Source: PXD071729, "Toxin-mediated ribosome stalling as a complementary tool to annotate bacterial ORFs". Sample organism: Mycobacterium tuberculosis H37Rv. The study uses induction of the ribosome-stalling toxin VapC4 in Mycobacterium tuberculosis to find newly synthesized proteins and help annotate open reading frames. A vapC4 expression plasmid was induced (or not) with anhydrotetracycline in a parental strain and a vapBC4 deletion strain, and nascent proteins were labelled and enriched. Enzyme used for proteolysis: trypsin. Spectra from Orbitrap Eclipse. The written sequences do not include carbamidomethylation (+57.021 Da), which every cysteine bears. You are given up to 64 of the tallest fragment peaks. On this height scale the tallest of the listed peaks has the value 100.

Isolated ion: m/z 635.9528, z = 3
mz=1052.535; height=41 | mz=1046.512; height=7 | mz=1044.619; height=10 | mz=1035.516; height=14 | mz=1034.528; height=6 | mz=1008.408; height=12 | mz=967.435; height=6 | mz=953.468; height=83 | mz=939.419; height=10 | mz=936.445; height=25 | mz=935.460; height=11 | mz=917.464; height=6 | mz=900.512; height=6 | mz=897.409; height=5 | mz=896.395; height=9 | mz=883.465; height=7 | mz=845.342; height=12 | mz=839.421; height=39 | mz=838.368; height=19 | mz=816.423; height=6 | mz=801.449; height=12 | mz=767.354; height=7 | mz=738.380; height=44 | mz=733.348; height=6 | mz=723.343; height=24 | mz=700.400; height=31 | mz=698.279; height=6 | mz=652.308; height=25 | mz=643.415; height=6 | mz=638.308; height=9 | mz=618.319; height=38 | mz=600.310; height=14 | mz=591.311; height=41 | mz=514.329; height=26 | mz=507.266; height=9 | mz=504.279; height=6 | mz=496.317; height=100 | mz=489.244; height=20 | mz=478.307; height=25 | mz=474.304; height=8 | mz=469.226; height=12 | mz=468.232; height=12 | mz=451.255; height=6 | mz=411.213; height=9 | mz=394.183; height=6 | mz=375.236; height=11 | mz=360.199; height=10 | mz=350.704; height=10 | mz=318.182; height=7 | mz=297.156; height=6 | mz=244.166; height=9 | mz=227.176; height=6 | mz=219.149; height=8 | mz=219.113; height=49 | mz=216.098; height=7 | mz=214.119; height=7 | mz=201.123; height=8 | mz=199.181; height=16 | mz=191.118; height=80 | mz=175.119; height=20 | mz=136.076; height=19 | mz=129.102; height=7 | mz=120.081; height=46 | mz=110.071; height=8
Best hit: GAHQLMEEATDAYEQGR (confidence 99%)
Mods: none | Monoisotopic mass: 1904.8323 Da | Error: +2.2 ppm | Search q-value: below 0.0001 | Source protein: Probable cysteine desulfurase (csd, P9WQ69) | Position in protein: 63-79 | Measured neutral mass: 1904.837 Da | Residues whose order the peaks leave open: G1-Q4, Q15-G16
Labelled peaks:
mz=1052.535; height=41; ion=none | mz=1046.512; height=7; ion=none | mz=1044.619; height=10; ion=none | mz=1035.516; height=14; ion=none | mz=1034.528; height=6; ion=none | mz=1008.408; height=12; ion=none | mz=967.435; height=6; ion=b9 | mz=953.468; height=83; ion=none | mz=939.419; height=10; ion=y8 | mz=936.445; height=25; ion=none | mz=935.460; height=11; ion=none | mz=917.464; height=6; ion=none | mz=900.512; height=6; ion=none | mz=897.409; height=5; ion=none | mz=896.395; height=9; ion=b8 | mz=883.465; height=7; ion=none | mz=845.342; height=12; ion=none | mz=839.421; height=39; ion=none | mz=838.368; height=19; ion=y7 | mz=816.423; height=6; ion=none | mz=801.449; height=12; ion=none | mz=767.354; height=7; ion=b7 | mz=738.380; height=44; ion=none | mz=733.348; height=6; ion=none | mz=723.343; height=24; ion=y6 | mz=700.400; height=31; ion=none | mz=698.279; height=6; ion=none | mz=652.308; height=25; ion=y5 | mz=643.415; height=6; ion=none | mz=638.308; height=9; ion=b6 | mz=618.319; height=38; ion=none | mz=600.310; height=14; ion=none | mz=591.311; height=41; ion=none | mz=514.329; height=26; ion=none | mz=507.266; height=9; ion=b5 | mz=504.279; height=6; ion=none | mz=496.317; height=100; ion=none | mz=489.244; height=20; ion=y4 | mz=478.307; height=25; ion=none | mz=474.304; height=8; ion=none | mz=469.226; height=12; ion=none | mz=468.232; height=12; ion=none | mz=451.255; height=6; ion=none | mz=411.213; height=9; ion=none | mz=394.183; height=6; ion=b4 | mz=375.236; height=11; ion=none | mz=360.199; height=10; ion=y3 | mz=350.704; height=10; ion=none | mz=318.182; height=7; ion=none | mz=297.156; height=6; ion=none | mz=244.166; height=9; ion=none | mz=227.176; height=6; ion=none | mz=219.149; height=8; ion=none | mz=219.113; height=49; ion=none | mz=216.098; height=7; ion=none | mz=214.119; height=7; ion=none | mz=201.123; height=8; ion=none | mz=199.181; height=16; ion=none | mz=191.118; height=80; ion=none | mz=175.119; height=20; ion=y1 | mz=136.076; height=19; ion=Imm-Y | mz=129.102; height=7; ion=none | mz=120.081; height=46; ion=none | mz=110.071; height=8; ion=Imm-H
Likely co-fragmented peptide: AFVNTFSESLR, 2+, precursor 635.83. Ions: 219.113 is b2, 318.182 is b3, 375.236 is y3, 504.279 is y4, 591.311 is y5, 738.380 is y6, 839.421 is y7, 953.468 is y8, 1052.535 is y9